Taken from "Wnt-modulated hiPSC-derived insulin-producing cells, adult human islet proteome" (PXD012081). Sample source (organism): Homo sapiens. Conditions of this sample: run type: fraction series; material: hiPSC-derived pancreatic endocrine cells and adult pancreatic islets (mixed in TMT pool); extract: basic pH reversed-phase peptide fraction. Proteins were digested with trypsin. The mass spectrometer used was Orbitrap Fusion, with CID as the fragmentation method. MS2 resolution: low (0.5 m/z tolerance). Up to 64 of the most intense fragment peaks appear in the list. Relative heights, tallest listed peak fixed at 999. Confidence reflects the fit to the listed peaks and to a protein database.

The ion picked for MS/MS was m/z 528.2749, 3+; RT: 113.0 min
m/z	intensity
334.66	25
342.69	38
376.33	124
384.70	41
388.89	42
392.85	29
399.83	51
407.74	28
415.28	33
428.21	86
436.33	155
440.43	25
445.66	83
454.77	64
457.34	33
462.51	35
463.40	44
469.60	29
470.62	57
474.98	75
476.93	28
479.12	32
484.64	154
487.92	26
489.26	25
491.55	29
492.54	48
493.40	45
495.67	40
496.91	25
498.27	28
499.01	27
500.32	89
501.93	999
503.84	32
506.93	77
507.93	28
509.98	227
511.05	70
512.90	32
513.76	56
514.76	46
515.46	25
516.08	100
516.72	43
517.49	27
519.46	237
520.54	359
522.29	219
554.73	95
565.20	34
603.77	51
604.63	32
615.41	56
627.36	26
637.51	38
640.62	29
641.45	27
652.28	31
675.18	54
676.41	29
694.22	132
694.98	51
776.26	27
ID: [TMT6plex]-NMSLTLEDFQR
Confidence in the match: 95%
Chemical formula: C65[13C]4H112N17[15N]O22S
Calculated monoisotopic mass: 1581.8024 Da
Precursor mass error: +0.3 ppm
Matched intensity: 21%
Cleavages seen: 5 of 10
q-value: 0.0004
Neutral mass: 1581.803 Da
Residues the ladder does not order: N1-M2, S3-L4, D8-R11
Fragment assignments: b6-H2O^2+ at 436.33, y7-H2O^2+ or b6^2+ at 445.66, b7^2+ at 509.98, prec-H2O^3+ at 522.29, y9^2+ at 554.73, y4 at 565.20, b4 at 675.18, y5 at 694.22, b5 at 776.26